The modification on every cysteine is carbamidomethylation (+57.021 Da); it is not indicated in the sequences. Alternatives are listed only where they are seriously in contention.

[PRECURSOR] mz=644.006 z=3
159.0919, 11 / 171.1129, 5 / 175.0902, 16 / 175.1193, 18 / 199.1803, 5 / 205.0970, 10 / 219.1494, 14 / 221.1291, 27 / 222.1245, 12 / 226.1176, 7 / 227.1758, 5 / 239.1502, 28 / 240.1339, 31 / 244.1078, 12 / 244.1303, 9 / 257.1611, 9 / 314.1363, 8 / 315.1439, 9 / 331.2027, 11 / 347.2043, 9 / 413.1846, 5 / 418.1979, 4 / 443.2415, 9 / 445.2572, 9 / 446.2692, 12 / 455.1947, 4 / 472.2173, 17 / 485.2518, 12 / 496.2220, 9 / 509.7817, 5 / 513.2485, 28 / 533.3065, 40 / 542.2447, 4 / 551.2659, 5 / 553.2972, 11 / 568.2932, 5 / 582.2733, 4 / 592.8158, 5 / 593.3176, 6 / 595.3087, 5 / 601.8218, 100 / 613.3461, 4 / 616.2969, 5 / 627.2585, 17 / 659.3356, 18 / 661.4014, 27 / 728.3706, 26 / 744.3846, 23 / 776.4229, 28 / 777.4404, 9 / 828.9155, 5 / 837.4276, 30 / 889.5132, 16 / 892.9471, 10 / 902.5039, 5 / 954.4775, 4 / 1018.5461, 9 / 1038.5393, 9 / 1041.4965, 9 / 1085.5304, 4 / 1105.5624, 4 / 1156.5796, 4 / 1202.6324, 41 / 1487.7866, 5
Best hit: KQWGLDPSELDKSVTAR
Match probability: 99%
Modifications: none
Molecular formula: C84H136N24O28
Calculated mass: 1928.9956 Da
Bond coverage: 13 of 16
Residues the ladder does not order: K1-Q2, G4-L5, T15-A16
Peaks accounted for:
159.09 → imm. W
171.11 → int(GL)
175.12 → y1
222.12 → b3 2+
239.15 → b2-H2O
240.13 → b2-NH3
244.11 → int(WG)
244.13 → int(DK)
257.16 → b2
314.14 → int(PSE)
315.14 → int(QW)
331.20 → y6 2+
347.20 → y3
443.24 → b3
445.26 → y8 2+
446.27 → y4
472.22 → int(WGLD)
485.25 → int(QWGL)
509.78 → y9 2+
533.31 → y5
542.24 → int(PSELD)
553.30 → y10 2+
592.82 → y11-H2O 2+
593.32 → y11-NH3 2+
601.82 → y11 2+
613.35 → b5
659.34 → y12 2+
661.40 → y6
728.37 → b6
744.38 → y14 2+
776.42 → y7
828.92 → y15-NH3 2+
837.43 → y15 2+
889.51 → y8
892.95 → y16-NH3 2+
1018.55 → y9
1041.50 → b9
1202.63 → y11
1487.79 → y14

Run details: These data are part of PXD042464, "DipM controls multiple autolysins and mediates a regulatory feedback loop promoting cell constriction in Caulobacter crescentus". The analysed material came from Caulobacter vibrioides. The sample: strain: NA1000 derivative; material: cells; extract: anti-FLAG co-immunoprecipitation after formaldehyde crosslinking. For digestion, trypsin was used. Spectra were acquired by HCD fragmentation; the instrument was Q Exactive Plus.